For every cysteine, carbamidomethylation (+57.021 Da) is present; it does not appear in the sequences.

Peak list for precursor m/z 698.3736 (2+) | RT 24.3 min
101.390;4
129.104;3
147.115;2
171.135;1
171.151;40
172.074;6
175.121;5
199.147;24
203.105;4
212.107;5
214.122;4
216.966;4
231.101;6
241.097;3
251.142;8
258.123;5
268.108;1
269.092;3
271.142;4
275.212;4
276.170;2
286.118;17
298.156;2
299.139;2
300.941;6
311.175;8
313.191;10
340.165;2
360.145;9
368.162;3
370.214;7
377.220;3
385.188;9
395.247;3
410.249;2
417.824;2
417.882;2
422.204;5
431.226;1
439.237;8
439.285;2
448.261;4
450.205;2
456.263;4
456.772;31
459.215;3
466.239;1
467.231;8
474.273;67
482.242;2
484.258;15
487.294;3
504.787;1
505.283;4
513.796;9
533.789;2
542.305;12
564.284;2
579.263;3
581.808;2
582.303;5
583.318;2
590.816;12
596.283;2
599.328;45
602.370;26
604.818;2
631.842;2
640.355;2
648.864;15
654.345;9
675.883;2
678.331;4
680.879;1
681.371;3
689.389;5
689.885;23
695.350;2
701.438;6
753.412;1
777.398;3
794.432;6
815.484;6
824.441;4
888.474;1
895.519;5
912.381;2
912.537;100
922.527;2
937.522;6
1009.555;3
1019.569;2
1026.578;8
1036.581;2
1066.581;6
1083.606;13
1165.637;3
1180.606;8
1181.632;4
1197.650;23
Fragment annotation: 129.104 is y1-18; 147.115 is y1; 203.105 is a2; 231.101 is b2; 275.212 is y2; 360.145 is b3; 459.215 is b4; 487.294 is y4; 583.318 is y10^2; 824.441 is y7; 937.522 is y8; 1019.569 is y9-17; 1165.637 is y10
Candidate peptides:
#1 TEEVIAEHPDKK | 90%
Theoretical neutral mass: 1394.7042 Da; Precursor error: +20.4 ppm; Explained intensity: 6%; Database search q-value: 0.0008; Source protein: 6-phosphogluconate dehydrogenase, decarboxylating (gndA, A0AAW9K7Q2); Neutral mass: 1394.733 Da; Residues the ladder does not order: T1-E2, A6-H8, P9-D10

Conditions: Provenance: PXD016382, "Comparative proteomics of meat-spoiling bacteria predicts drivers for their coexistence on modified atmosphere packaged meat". Recorded for this sample: material: bacterial cells; medium: meat simulation medium; time: exponential growth phase. Enzymatic digestion was performed using trypsin. Spectra were recorded on Q Exactive HF-X using HCD fragmentation.